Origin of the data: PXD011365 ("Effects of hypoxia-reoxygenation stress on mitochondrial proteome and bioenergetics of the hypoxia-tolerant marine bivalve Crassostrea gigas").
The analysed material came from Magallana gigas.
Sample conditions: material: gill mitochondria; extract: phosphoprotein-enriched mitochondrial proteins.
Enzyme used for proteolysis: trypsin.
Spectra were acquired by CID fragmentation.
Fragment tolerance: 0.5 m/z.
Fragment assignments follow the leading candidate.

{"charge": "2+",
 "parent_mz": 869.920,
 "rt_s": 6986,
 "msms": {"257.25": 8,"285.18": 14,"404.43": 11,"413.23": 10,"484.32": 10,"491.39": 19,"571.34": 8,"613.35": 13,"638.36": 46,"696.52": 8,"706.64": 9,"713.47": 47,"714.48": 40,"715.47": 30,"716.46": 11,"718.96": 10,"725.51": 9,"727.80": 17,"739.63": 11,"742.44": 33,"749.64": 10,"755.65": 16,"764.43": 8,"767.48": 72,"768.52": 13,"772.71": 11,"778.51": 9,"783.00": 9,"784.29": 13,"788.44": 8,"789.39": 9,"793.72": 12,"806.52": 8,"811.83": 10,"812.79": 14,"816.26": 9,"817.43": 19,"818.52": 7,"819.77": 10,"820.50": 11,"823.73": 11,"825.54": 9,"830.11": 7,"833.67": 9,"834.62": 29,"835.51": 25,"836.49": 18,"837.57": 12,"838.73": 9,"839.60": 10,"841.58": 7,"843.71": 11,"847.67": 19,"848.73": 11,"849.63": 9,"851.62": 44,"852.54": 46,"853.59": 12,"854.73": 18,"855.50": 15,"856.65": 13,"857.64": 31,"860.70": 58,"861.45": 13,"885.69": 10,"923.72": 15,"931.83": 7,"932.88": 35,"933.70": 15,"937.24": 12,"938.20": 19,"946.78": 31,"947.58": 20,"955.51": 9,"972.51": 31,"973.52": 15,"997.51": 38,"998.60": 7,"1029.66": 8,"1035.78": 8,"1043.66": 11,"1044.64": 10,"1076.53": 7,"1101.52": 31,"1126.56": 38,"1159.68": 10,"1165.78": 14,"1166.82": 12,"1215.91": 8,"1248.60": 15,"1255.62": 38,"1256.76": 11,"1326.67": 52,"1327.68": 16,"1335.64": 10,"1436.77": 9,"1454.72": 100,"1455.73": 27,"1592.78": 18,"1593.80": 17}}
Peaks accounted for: y4 at 404.43, y5 +S at 491.39, y6 +F at 638.36, y7 +E at 767.48, y9 +MV at 997.51, y10 +E at 1126.56, y11 +E at 1255.62, y12 +A at 1326.67, y13 +Q at 1454.72, b2 +(+57.02)-NI at 285.18, b3 +Q at 413.23, b4 +A at 484.32, b5 +E at 613.35, b6 +E at 742.44, b8 +MV at 972.51, b9 +E at 1101.52, b10 +F at 1248.60, b11 +S at 1335.64, b14 +SGL at 1592.78, b8-17 at 955.51, a2 at 257.25, parent-18(2+) at 860.70, y7 M+1 at 768.52, b8 M+1 at 973.52, y9 M+1 at 998.60, y11 M+1 at 1256.76, y12 M+1 at 1327.68, y13 M+1 at 1455.73, b14 M+1 at 1593.80
Matches:
1. (+57.02)-NIQAEEMVEFSSGLK	0.70